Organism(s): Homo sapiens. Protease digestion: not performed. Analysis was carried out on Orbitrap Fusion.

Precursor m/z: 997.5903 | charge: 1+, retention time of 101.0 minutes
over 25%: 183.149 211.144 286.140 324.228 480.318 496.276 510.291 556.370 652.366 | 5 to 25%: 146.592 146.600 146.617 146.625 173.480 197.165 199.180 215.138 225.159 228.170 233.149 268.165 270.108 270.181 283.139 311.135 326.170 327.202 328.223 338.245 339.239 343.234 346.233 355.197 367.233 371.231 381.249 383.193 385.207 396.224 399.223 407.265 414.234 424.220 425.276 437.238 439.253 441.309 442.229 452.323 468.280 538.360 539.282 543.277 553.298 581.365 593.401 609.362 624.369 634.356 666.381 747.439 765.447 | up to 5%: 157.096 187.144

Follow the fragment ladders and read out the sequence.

Precursor m/z 997.5903 at 1+ works out to 996.583 Da neutral mass.

y series from the C-terminal end, starting value H2O + H+ (19.018):
y2 233.149: +214.131 = maybe L/I + T; order not shown
y3 346.233: +113.084 = L/I
y5 556.370: +210.137 = maybe L/I + P; order not shown
Step from the last y ion to MH+: 441.22 = residues left unassigned

Starting from a proton (1.007), the b series reads from the N-terminus:
b ion 157.096: +156.089 = maybe R, or G + V; order not shown
b ion 270.181: +113.085 = L/I
b ion 327.202: +57.021 = G
b ion 442.229: +115.027 = D
b ion 539.282: +97.053 = P
b ion 652.366: +113.084 = L/I
b ion 765.447: +113.081 = L/I
From the last b ion up to MH+ less water: 214.13 = maybe L/I + T; order not shown

What the steps support is [156.089]LGDPLL[214.131]; they leave the rest open. I and L are not distinguished.

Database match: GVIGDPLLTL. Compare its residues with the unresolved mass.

GV accounts for the 156.089 gap (calc. 156.090).
TL accounts for the 214.131 gap (calc. 214.132).
Calculated mass 996.586 Da; observed 996.583 Da.

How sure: almost certain, 99%
Peak labels:
  233.15 y2
  346.23 y3
  556.37 y5
  157.10 b2
  270.18 b3
  327.20 b4
  442.23 b5
  539.28 b6
  652.37 b7
  765.45 b8
  215.14 y2-H2O
  328.22 y3-H2O
  441.31 y4-H2O
  538.36 y5-H2O
  424.22 b5-H2O
  634.36 b7-H2O
  747.44 b8-H2O
  414.23 a5
  624.37 a7
  270.11 GDP internal
  286.14 IGD internal
  324.23 PLL internal
  326.17 DPL internal
  383.19 IGDP internal
  385.21 VIGD internal
  425.28 PLLT internal
  439.25 DPLL internal